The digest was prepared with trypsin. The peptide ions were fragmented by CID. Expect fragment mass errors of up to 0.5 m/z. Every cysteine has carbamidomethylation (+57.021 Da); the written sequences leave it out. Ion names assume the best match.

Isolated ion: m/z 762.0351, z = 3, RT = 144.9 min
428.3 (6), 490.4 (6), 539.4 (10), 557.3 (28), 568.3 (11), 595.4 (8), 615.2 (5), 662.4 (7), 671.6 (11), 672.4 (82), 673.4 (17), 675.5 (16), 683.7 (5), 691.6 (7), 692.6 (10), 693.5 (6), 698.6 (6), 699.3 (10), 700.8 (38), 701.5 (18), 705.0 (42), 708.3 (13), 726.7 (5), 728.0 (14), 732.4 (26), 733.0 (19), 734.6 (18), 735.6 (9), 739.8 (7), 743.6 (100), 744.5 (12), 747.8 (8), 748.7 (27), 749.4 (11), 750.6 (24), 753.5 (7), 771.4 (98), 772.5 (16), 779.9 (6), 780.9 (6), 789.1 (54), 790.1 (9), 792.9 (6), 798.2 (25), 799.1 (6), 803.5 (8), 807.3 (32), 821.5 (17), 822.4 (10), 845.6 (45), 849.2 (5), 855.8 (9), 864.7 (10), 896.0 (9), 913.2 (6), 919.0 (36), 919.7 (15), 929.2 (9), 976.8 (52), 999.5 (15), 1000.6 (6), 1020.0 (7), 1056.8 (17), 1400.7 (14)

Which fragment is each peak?
428.3 is y3 +NER[Label:13C(6)15N(4)], 557.3 is y4 +E, 672.4 is y5 +D, 771.4 is y6 +V, 999.5 is y8 +DI, 568.3 is y9++ +K[Label:13C(6)15N(2)], 675.5 is y11++ +TL, 732.4 is y12++ +N, 789.1 is y13++ +L, 845.6 is y14++ +L, 919.0 is y15++ +F, 976.8 is y16++ +D, 1056.8 is y17++ +C, 705.0 is y17+++, 595.4 is b5, 708.3 is b6 +L, 821.5 is b7 +L, 1400.7 is b12, 700.8 is b12++, 807.3 is b14++ +IV, 864.7 is b15++ +D, 929.2 is b16++ +E, 539.4 is y4-H2O, 753.5 is y6-H2O, 779.9 is y13-H2O++, 803.5 is b7-H2O, 798.2 is b14-H2O++, 673.4 is y5 13C, 772.5 is y6 13C, 822.4 is b7 13C, 1000.6 is y8 13C

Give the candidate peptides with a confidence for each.
GDCDFLLNTLK[Label:13C(6)15N(2)]DIVDENER[Label:13C(6)15N(4)] (99%)

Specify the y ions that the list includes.
y3, y4, y5, y6, y8, y9, y11, y12, y13, y14, y15, y16 and y17.

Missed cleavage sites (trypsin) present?
It has none.

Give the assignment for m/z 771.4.
The ion y6 gives the peak at m/z 771.4; it corresponds to the last 6 residues (VDENER), charge 1+.

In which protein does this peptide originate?
Uncharacterized protein (NWMN_0993, A0A0H3K7G2), residues 279 to 297.